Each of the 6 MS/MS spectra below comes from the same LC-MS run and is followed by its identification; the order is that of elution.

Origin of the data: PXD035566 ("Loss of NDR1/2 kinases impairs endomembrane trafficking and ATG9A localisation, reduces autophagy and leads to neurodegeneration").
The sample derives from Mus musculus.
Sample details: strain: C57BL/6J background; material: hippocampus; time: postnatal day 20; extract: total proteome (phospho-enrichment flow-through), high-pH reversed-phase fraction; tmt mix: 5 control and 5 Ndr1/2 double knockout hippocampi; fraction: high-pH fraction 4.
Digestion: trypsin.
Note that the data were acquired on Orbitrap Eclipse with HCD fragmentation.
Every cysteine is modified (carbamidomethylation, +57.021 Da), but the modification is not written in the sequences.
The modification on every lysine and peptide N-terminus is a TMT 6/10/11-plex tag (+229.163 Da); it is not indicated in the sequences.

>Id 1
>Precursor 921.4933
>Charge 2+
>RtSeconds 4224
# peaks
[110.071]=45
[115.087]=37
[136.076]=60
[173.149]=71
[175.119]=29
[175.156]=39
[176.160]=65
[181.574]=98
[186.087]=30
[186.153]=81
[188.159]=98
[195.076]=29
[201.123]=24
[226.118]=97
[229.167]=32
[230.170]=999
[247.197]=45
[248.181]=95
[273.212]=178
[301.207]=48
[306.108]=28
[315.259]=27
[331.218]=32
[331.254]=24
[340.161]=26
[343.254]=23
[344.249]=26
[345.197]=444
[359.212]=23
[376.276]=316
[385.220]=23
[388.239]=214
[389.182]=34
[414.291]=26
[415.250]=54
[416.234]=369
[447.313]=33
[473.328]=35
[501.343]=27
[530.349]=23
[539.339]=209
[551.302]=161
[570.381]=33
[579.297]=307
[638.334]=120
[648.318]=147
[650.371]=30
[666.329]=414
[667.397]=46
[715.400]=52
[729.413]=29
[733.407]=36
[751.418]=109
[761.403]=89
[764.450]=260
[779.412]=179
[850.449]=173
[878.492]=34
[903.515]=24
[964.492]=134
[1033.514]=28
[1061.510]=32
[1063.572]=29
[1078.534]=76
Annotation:
| m/z | ion |
|---|---|
| 376.28 | y1 |
| 539.34 | y2 |
| 667.40 | y3 |
| 764.45 | y4 |
| 878.49 | y5 |
| 1063.57 | y7 |
| 345.20 | b1 |
| 416.23 | b2 |
| 579.30 | b3 |
| 666.33 | b4 |
| 779.41 | b5 |
| 850.45 | b6 |
| 964.49 | b7 |
| 1078.53 | b8 |
| 650.37 | y3-NH3 |
| 648.32 | b4-H2O |
| 761.40 | b5-H2O |
| 1061.51 | b8-NH3 |
| 388.24 | a2 |
| 551.30 | a3 |
| 638.33 | a4 |
| 751.42 | a5 |
| 186.09 | internal AN |
| 201.12 | internal SL |
| 226.12 | internal PQ |
| 340.16 | internal NPQ |
| 389.18 | internal PQY |
| 136.08 | imm. Y |
| 230.17 | intact tag |
Suggested sequence: DAYSLANNPQYK (very strong)
Chemical formula: C77[13C]8H130N18[15N]2O25 | Mass error: -0.3 ppm | Cleavages seen: 11 of 11 | Protein match: Calpain-7 (Capn7, Q9R1S8)

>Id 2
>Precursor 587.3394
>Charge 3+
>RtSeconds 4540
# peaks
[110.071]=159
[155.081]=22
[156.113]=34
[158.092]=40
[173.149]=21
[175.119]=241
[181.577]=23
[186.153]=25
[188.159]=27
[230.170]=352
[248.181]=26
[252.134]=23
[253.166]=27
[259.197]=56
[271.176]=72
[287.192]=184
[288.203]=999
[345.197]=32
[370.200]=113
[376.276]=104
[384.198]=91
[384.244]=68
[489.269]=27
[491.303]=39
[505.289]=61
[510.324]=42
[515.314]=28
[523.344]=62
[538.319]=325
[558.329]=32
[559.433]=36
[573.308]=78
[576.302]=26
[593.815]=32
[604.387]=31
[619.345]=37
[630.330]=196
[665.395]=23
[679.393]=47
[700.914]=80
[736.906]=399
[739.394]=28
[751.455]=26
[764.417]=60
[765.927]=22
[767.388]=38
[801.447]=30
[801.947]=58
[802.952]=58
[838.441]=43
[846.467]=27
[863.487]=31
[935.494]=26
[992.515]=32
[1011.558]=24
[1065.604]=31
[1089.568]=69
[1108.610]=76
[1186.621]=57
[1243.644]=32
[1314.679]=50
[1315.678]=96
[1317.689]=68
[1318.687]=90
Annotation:
| m/z | ion |
|---|---|
| 175.12 | y1 |
| 288.20 | y2 |
| 287.19 | b1 |
| 384.24 | b2 |
| 538.32 | b4 |
| 846.47 | b8 |
| 558.33 | b10++ |
| 679.39 | b12++ |
| 736.91 | b13++ |
| 158.09 | y1-NH3 |
| 271.18 | y2-NH3 |
| 1011.56 | y9-NH3 |
| 1108.61 | y10-NH3 |
| 259.20 | a1 |
| 510.32 | a4 |
| 155.08 | internal PG |
| 252.13 | internal PPG |
| 230.17 | intact tag |
Suggested sequence: GPPGPPGGLRIEDIR (very strong)
Chemical formula: C75[13C]4H131N22[15N]O22 | Mass error: +1.1 ppm | Cleavages seen: 8 of 14 | Protein match: Contactin-1 (Cntn1, P12960)

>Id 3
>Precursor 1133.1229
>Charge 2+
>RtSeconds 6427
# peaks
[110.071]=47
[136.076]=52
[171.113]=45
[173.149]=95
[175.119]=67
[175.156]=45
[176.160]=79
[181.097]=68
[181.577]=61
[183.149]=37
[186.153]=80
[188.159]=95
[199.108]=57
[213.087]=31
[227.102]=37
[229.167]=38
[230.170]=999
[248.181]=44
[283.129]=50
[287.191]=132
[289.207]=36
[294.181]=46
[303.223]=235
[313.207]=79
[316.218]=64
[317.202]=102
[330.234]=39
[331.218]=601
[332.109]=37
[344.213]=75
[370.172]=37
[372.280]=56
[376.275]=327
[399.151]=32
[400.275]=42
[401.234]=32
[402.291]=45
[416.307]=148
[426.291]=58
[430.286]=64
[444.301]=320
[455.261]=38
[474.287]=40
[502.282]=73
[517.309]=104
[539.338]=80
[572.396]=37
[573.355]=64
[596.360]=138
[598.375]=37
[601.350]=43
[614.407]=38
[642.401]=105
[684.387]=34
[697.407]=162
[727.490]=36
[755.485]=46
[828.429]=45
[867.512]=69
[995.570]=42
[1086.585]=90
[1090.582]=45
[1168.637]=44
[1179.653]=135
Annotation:
| m/z | ion |
|---|---|
| 376.28 | y1 |
| 539.34 | y2 |
| 596.36 | y3 |
| 697.41 | y4 |
| 867.51 | y6 |
| 995.57 | y8 |
| 1179.65 | y10 |
| 331.22 | b1 |
| 444.30 | b2 |
| 642.40 | b4 |
| 755.49 | b5 |
| 1086.59 | b8 |
| 426.29 | b2-H2O |
| 303.22 | a1 |
| 416.31 | a2 |
| 614.41 | a4 |
| 727.49 | a5 |
| 171.11 | internal GI |
| 181.10 | internal PT-H2O |
| 199.11 | internal PT |
| 213.09 | internal DP |
| 332.11 | internal SED |
| 370.17 | internal PSGAG |
| 136.08 | imm. Y |
| 230.17 | intact tag |
Suggested sequence: TLPTLSEDPSGAGITGYK (very strong)
Chemical formula: C95[13C]8H167N21[15N]2O33 | Mass error: +0.3 ppm | Cleavages seen: 11 of 17 | Protein match: Transient receptor potential cation channel subfamily V member 2 (Trpv2, Q9WTR1)

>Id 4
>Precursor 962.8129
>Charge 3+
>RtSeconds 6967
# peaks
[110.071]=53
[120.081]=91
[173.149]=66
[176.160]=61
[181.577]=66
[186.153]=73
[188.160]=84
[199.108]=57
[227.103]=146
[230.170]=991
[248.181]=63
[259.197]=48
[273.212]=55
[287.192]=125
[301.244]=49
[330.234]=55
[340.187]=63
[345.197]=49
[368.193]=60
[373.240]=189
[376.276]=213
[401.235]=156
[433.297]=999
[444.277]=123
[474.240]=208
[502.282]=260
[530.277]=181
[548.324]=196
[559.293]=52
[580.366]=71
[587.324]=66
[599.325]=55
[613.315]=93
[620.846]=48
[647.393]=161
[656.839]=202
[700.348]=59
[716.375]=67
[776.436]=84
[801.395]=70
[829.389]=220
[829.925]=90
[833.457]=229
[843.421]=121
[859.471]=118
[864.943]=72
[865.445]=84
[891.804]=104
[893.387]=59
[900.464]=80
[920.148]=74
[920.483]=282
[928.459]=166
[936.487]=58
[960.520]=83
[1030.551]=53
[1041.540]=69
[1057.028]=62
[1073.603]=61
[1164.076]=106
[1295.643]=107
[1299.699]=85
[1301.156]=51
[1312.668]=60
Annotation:
| m/z | ion |
|---|---|
| 376.28 | y1 |
| 433.30 | y2 |
| 548.32 | y3 |
| 647.39 | y4 |
| 776.44 | y5 |
| 287.19 | b1 |
| 401.24 | b2 |
| 530.28 | b3 |
| 893.39 | b6 |
| 859.47 | y6-CH4SO |
| 960.52 | y7-CH4SO |
| 1073.60 | y8-CH4SO |
| 1299.70 | y10-CH4SO |
| 613.32 | b4-CH4SO |
| 700.35 | b5-CH4SO |
| 829.39 | b6-CH4SO |
| 928.46 | b7-CH4SO |
| 1041.54 | b8-CH4SO |
| 1312.67 | b10-CH4SO |
| 259.20 | a1 |
| 373.24 | a2 |
| 502.28 | a3 |
| 340.19 | internal PEL |
| 120.08 | imm. F |
| 230.17 | intact tag |
Suggested sequence: GNEM(+15.99)SEVLRDFPELTM(+15.99)EVDGK (strong)
Chemical formula: C117[13C]8H202N28[15N]2O43S2 | Mass error: -0.8 ppm | Cleavages seen: 9 of 20 | Protein match: V-type proton ATPase catalytic subunit A (Atp6v1a, P50516)

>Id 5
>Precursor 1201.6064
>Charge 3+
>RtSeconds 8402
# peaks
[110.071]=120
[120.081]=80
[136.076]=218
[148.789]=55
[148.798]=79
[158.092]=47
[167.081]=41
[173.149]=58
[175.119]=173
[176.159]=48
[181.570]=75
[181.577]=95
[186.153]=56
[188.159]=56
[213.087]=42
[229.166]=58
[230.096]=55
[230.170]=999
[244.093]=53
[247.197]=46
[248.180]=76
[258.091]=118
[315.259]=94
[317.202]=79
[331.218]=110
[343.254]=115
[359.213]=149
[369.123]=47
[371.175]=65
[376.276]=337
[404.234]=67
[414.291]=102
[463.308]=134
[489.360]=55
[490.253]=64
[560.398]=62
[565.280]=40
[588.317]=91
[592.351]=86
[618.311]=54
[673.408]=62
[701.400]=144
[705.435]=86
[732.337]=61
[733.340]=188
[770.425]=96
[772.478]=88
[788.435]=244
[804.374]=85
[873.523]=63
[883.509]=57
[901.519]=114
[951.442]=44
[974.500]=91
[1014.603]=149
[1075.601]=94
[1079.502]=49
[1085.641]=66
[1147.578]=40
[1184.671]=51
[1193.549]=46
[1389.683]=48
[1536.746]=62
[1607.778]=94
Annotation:
| m/z | ion |
|---|---|
| 376.28 | y1 |
| 463.31 | y2 |
| 592.35 | y3 |
| 705.44 | y4 |
| 1075.60 | y7 |
| 317.20 | b1 |
| 404.23 | b2 |
| 588.32 | b4 |
| 701.40 | b5 |
| 788.44 | b6 |
| 901.52 | b7 |
| 1014.60 | b8 |
| 1085.64 | b9 |
| 770.43 | b6-H2O |
| 883.51 | b7-H2O |
| 673.41 | a5 |
| 873.52 | a7 |
| 371.18 | internal PCI |
| 136.08 | imm. Y |
| 230.17 | intact tag |
Suggested sequence: SSPSLSILAGGQCNESVGYYVEPCIIESK (strong)
Chemical formula: C151[13C]8H254N36[15N]2O52S2 | Mass error: -2.1 ppm | Cleavages seen: 13 of 28 | Protein match: Delta-1-pyrroline-5-carboxylate dehydrogenase, mitochondrial (Aldh4a1, Q8CHT0)
Probable co-eluting peptide: EMQDAFQNAYM(+15.99)ELGGLGER, charge 2, m/z 1202.56; its peaks: y1 175.12, b2 490.25, b3 618.31, b4 733.34, b5 804.37, b6 951.44, b7 1079.50, b8 1193.55

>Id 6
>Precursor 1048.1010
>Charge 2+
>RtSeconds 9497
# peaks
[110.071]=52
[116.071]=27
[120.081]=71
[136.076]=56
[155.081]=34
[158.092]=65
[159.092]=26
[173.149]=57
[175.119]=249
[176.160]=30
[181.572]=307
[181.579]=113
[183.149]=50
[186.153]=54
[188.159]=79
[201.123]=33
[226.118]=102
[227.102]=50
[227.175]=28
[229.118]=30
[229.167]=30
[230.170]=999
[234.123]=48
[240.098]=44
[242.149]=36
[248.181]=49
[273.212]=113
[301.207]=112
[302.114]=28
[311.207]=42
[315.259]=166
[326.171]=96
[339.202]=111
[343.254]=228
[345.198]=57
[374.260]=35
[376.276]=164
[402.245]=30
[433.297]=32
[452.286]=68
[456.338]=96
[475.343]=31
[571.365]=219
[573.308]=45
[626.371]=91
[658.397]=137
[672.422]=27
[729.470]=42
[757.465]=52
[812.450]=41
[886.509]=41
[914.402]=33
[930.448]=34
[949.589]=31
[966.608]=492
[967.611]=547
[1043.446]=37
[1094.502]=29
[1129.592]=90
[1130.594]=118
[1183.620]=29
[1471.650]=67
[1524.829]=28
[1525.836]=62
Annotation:
| m/z | ion |
|---|---|
| 175.12 | y1 |
| 402.25 | y4 |
| 966.61 | y10 |
| 1524.83 | y15 |
| 343.25 | b1 |
| 456.34 | b2 |
| 571.37 | b3 |
| 658.40 | b4 |
| 757.47 | b5 |
| 886.51 | b6 |
| 1129.59 | b8 |
| 158.09 | y1-NH3 |
| 949.59 | y10-NH3 |
| 315.26 | a1 |
| 729.47 | a5 |
| 226.12 | internal PGA |
| 242.15 | internal GAL |
| 339.20 | internal PGAL |
| 452.29 | internal PGALL |
| 230.17 | intact tag |
| 967.61 | y10 13C |
| 1130.59 | b8 13C |
Suggested sequence: LLDSVEQDPGALLLGAVR (very strong)
Chemical formula: C90[13C]4H160N23[15N]O29 | Mass error: -0.6 ppm | Cleavages seen: 9 of 17 | Protein match: Vacuolar fusion protein MON1 homolog B (Mon1b, Q8BMQ8)
Probable co-eluting peptide: APIDWIEEYTTGMADR, charge 2, m/z 1049.01; its peaks: b4 626.37, b5 812.45, y8 914.40, y9 1043.45, b8 1183.62, y12 1471.65